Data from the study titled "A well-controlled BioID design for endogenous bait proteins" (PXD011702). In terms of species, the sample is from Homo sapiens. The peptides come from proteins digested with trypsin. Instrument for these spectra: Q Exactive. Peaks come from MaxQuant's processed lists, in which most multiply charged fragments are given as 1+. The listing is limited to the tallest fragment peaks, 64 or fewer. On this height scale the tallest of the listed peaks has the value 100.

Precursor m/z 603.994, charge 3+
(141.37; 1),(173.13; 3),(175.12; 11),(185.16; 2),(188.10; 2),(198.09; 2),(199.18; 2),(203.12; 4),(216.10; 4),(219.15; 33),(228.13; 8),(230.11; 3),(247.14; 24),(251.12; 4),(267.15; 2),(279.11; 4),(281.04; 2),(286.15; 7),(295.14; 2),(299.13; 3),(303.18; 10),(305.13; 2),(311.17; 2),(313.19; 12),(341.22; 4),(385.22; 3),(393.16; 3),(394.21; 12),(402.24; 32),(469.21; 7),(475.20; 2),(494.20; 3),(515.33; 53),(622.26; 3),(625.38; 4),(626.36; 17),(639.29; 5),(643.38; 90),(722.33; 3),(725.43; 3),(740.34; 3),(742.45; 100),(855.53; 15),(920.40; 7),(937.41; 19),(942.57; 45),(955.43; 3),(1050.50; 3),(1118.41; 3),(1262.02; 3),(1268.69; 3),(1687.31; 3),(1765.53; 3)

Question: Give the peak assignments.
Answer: 175.12: y1 +R | 303.18: y2 +Q | 402.24: y3 +V | 515.33: y4 +L | 643.38: y5 +Q | 742.45: y6 +V | 855.53: y7 +I | 942.57: y8 +S | 247.14: b2 +VF | 394.21: b3 +F | 639.29: b5 +MN | 740.34: b6 +T | 955.43: b8 +QS | 286.15: y2-NH3 | 385.22: y3-NH3 | 626.36: y5-NH3 | 725.43: y6-NH3 | 1268.69: y11-NH3 | 622.26: b5-NH3 | 722.33: b6-H2O | 937.41: b8-H2O | 1050.50: b9-H2O | 219.15: a2 | 188.10: internal NT-CO | 198.09: internal NT-H2O | 216.10: internal NT | 228.13: internal VQ | 230.11: internal TQ | 251.12: internal FM-CO | 267.15: internal FF-CO | 279.11: internal FM | 295.14: internal FF | 341.22: internal IVQ | 494.20: internal FMNT

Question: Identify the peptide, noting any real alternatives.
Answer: {"VFFMNTQSIVQLVQR": "very high, 99%"}

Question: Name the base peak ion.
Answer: The ion y6 gives the peak at m/z 742.45; it corresponds to the last 6 residues (VQLVQR), charge 1+.